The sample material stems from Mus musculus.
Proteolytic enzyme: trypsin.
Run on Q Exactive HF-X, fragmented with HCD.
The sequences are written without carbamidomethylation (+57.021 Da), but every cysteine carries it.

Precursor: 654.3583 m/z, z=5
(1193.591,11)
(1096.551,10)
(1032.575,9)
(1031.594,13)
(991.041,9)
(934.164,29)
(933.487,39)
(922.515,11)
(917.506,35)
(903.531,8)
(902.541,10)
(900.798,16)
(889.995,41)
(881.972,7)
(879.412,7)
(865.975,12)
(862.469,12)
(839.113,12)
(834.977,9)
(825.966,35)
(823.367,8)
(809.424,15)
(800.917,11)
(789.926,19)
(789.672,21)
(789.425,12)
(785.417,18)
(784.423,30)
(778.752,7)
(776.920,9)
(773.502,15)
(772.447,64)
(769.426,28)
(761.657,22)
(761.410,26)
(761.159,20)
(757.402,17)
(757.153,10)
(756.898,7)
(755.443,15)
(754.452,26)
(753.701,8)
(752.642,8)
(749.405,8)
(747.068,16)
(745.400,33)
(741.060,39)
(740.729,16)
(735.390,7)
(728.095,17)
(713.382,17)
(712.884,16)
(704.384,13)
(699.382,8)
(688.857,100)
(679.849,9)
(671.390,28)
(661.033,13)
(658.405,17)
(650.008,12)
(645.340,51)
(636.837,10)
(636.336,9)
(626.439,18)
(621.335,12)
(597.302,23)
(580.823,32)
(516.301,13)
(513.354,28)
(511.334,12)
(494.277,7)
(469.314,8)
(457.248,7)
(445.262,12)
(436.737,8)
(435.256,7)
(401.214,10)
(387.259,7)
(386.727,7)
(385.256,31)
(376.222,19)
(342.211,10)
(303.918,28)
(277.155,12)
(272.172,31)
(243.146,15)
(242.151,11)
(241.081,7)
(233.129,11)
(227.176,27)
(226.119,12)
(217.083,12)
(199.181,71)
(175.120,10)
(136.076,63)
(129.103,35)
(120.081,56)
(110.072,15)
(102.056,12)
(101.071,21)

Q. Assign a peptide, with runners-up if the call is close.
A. LLNKVDAYIQEHLLQISEEEEFLKLPR
Estimated probability: 0.99

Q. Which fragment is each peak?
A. 688.857 (y11 2+), 199.181 (a2), 136.076 (immonium Y), 120.081 (immonium F), 645.340 (y10 2+), 889.995 (b15 2+), 825.966 (b14 2+), 917.506 (b8), 745.400 (y12 2+), 580.823 (y9 2+), 272.172 (y2), 385.256 (y3), 784.423 (y19 3+), 513.354 (y4), 769.426 (b13 2+), 227.176 (b2), 754.452 (b7), 101.071 (immonium Q), 626.439 (y5), 713.382 (b12 2+ isotope), 712.884 (b12 2+), 900.798 (y22 3+), 243.146 (int NK), 809.424 (y13 2+), 773.502 (y6), 110.072 (immonium H), 516.301 (y8 2+), 1031.594 (y8), 661.033 (y16 3+), 862.469 (y21 3+), 789.425 (b20 3+), 217.083 (int SE), 865.975 (y14 2+), 277.155 (int YI), 102.056 (immonium E), 242.151 (int IQ), 800.917 (y13-NH3 2+), 922.515 (y15 2+), 902.541 (y7), 342.211 (b6 2+), 636.837 (y10-NH3 2+), 175.120 (y1), 679.849 (y11-H2O 2+), 991.041 (y16 2+), 636.336 (y10-H2O 2+), 469.314 (b4), 387.259 (y6 2+)

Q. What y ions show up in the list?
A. y1, y2, y3, y4, y5, y6, y7, y8, y9, y10, y11, y12, y13, y14, y15, y16, y19, y21 and y22.

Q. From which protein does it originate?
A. Influenza virus NS1A-binding protein homolog (Ivns1abp, Q920Q8), residues 149 to 175.

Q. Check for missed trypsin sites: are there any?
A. Uncut after K4 and K24; total 2.